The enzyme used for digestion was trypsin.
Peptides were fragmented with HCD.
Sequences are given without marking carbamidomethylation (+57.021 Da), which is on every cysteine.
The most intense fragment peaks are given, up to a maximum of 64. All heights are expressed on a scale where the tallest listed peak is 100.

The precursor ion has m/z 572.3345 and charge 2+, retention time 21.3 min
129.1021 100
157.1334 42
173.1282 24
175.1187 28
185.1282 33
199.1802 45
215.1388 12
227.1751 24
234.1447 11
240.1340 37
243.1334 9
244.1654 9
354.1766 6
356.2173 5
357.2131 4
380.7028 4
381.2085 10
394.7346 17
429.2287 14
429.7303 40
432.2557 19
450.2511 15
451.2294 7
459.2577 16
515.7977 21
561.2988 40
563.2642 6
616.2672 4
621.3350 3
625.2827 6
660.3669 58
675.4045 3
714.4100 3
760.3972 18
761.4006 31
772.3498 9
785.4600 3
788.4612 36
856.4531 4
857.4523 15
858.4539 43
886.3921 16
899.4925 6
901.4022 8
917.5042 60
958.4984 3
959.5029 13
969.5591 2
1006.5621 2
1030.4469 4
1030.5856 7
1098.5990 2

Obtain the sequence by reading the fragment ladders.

Precursor m/z 572.3345 at 2+ works out to 1142.654 Da neutral mass.

The y ions, taken from the C-terminus, build up from water plus a proton (19.018):
y1 175.1187: +156.1009 = R
y 432.2557: +257.1370 = a gap, perhaps E + K, or R + T
y 561.2988: +129.0431 = E
y 660.3669: +99.0681 = V
y 788.4612: +128.0943 = K
y 917.5042: +129.0430 = E
y 1030.5856: +113.0814 = L/I
How far from the last y ion to MH+? 113.08 = L/I

b ions read from the N-terminal end; the starting point is a proton (1.007):
b2 227.1751: +226.1678 = a gap consistent with L/I + L/I
b3 356.2173: +129.0422 = E
b 969.5591: +613.3418 = unidentified residues
(MH+ - H2O) less the final b ion: 156.09 = R

These singly charged ions give only part of the sequence: LLEKVE[257.1370]R. Each L may be isoleucine.

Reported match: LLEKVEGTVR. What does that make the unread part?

GTV accounts for the 257.1370 gap (calc. 257.138).
The whole peptide comes to 1142.666 Da, against 1142.654 measured.

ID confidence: 99%
Labelled peaks: 175.1187 (y1), 199.1802 (a2), 215.1388 (LE-28 internal), 227.1751 (b2), 243.1334 (LE internal), 356.2173 (b3), 357.2131 (EKV internal), 394.7346 (y7^2+), 432.2557 (y4), 450.2511 (y8-18^2+), 459.2577 (y8^2+), 515.7977 (y9^2+), 561.2988 (y5), 660.3669 (y6), 788.4612 (y7), 899.4925 (y8-18), 917.5042 (y8), 969.5591 (b9), 1030.5856 (y9)